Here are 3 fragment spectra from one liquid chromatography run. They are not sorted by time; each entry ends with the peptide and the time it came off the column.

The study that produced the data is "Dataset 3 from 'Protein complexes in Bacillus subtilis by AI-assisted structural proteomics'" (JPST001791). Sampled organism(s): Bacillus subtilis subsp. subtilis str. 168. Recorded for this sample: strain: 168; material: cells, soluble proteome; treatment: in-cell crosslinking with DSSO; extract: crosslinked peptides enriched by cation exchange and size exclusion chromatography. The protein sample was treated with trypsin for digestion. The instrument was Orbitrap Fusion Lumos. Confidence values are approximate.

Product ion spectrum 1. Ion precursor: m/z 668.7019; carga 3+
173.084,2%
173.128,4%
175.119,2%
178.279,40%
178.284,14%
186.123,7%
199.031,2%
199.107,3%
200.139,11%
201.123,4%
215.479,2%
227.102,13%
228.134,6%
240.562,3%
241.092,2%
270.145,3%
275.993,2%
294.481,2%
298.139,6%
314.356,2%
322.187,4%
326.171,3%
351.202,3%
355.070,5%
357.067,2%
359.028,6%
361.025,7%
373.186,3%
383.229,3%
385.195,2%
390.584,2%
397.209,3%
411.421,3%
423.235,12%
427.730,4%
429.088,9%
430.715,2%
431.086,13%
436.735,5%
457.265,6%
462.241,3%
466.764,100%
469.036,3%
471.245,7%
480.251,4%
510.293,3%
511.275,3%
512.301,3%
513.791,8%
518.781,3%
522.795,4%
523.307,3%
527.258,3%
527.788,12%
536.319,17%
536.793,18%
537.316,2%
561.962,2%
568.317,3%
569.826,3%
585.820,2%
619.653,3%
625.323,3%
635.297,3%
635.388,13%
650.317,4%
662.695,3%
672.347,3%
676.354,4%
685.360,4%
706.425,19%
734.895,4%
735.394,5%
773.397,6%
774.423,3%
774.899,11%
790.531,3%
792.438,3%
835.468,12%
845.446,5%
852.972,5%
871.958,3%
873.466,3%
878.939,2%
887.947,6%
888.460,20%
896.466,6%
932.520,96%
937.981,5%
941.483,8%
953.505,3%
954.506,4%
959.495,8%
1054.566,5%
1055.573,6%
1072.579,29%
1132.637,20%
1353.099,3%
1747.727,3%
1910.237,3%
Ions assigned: y1 +R = 175.119, y2 +F = 322.187, y3 +T = 423.235, y4 +L = 536.319, y5 +V = 635.388, y6 +A = 706.425, y7 +E = 835.468, y8 +P = 932.520, y8^2 = 466.764, y9^2 +L = 523.307, y10 +S = 1132.637, y15^2 = 852.972, b2 +GK = 186.123, b6 = 672.347, b7 +T = 773.397, b8^2 +V = 436.735, b9 +S = 959.495, b9^2 = 480.251, b10 +L = 1072.579, b10^2 = 536.793, b13^2 +PEA = 685.360, b14^2 +V = 734.895, b5-NH3 = 527.258, b8-H2O^2 = 427.730, b9-H2O = 941.483, b9-H2O^2 = 471.245, b10-H2O = 1054.566, b10-H2O^2 = 527.788, b13-H2O^2 = 676.354, precursor-H2O^3 = 662.695, int. TV-CO = 173.128, int. PE-CO = 199.107, int. TV = 201.123, int. PE = 227.102, int. PEA = 298.139, int. PFQ = 373.186, int. PEAV = 397.209, int. PEAVL = 510.293, b14^2 13C = 735.394, b10-H2O 13C = 1055.573
Likeliest peptide: GKNPFQTVSLPEAVLTFR - 0.99
Eluted at 73.1 min

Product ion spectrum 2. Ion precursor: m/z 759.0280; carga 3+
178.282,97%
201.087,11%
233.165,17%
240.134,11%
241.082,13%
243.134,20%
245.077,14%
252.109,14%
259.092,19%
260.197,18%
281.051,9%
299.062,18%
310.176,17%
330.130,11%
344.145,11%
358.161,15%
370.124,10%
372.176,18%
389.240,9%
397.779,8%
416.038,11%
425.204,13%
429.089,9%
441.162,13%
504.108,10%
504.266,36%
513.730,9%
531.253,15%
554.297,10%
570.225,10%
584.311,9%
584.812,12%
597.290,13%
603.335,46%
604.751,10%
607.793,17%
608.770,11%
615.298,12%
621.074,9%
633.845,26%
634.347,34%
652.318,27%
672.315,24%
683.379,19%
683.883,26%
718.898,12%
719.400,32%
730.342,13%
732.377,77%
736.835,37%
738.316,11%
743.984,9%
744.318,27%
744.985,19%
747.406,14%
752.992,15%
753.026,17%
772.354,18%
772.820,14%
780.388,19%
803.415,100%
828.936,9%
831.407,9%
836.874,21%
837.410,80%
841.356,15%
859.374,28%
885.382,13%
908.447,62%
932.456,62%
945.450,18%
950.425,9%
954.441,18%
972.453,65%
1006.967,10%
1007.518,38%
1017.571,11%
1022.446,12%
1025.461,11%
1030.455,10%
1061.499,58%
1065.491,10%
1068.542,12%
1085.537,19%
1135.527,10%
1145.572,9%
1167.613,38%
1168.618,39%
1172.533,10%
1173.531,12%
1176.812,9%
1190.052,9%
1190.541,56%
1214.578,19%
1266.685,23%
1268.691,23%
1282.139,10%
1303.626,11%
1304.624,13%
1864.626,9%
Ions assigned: y2 +LK = 260.197, y3 +E = 389.240, y4 +D = 504.266, y5 +V = 603.335, y6 +E = 732.377, y7 +A = 803.415, y8 +E = 932.456, y9 +E = 1061.499, y9^2 = 531.253, y10 +E = 1190.541, y11 +L = 1303.626, y11^2 = 652.318, b5 = 615.298, b7 +DE = 859.374, b8 +I = 972.453, b9 +L = 1085.537, b10 +E = 1214.578, b10^2 = 607.793, b11^2 +E = 672.315, b12^2 +E = 736.835, b13^2 +A = 772.354, b14^2 +E = 836.874, y10-H2O = 1172.533, b2-H2O = 240.134, b5-H2O = 597.290, b7-H2O = 841.356, b8-H2O = 954.441, precursor-H2O^3 = 753.026, int. EA = 201.087, int. EE-H2O = 241.082, int. EI = 243.134, int. DE = 245.077, int. EE = 259.092, int. EEA = 330.130, int. EVD = 344.145, int. EEV = 358.161, int. LEE = 372.176, y10-H2O 13C = 1173.531, y11 13C = 1304.624
Likeliest peptide: EKEEVDEILEEEAEVDELK - 0.98
Eluted at 64.7 min

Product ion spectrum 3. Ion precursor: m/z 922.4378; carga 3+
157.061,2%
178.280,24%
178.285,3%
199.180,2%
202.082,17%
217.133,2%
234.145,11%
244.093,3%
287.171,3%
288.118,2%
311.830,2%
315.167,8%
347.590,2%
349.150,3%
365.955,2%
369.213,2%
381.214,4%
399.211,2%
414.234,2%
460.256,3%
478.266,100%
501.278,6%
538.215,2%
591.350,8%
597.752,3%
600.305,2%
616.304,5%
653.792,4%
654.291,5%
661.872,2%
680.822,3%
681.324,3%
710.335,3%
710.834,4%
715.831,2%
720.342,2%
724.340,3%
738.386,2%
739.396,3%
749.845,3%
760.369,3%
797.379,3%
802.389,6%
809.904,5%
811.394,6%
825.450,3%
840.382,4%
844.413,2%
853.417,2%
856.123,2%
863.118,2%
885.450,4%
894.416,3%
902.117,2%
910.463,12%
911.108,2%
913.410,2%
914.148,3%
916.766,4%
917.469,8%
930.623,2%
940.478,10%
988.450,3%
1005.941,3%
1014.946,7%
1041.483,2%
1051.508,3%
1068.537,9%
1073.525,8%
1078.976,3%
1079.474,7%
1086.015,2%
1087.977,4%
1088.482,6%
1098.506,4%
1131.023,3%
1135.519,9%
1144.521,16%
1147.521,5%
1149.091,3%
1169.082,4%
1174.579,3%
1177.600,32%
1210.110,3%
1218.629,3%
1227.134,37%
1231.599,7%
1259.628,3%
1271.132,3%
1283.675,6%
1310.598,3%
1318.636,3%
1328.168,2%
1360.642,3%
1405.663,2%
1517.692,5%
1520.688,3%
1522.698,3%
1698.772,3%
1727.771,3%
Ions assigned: y2 +SK = 234.145, y3 +F = 381.214, y4 +P = 478.266, y5 +I = 591.350, y7 +SF = 825.450, y8 +D = 940.478, y9 +Q = 1068.537, y10 +Y = 1231.599, y10^2 = 616.304, y11 +S = 1318.636, y12 +S = 1405.663, y13 +D = 1520.688, b8 = 811.394, b9 +V = 910.463, b10 +Y = 1073.525, b11 +T = 1174.579, b13 +AD = 1360.642, b13^2 = 680.822, b14^2 +S = 724.340, b17^2 +SYQ = 913.410, b20^2 +DSF = 1087.977, b21^2 +I = 1144.521, y4-H2O = 460.256, y5-H2O^2 = 287.171, y9-NH3 = 1051.508, b16-H2O^2 = 840.382, b19-NH3^2 = 1005.941, b20-H2O^2 = 1078.976, b20-NH3^2 = 1079.474, b21-H2O^2 = 1135.519, precursor-NH3^3 = 916.766, int. QD = 244.093, int. TAD = 288.118, b13^2 13C = 681.324, b20^2 13C = 1088.482
Likeliest peptide: ITDGSHTVVYTADSSYQDSFIPFSK - 0.99
Eluted at 63.7 min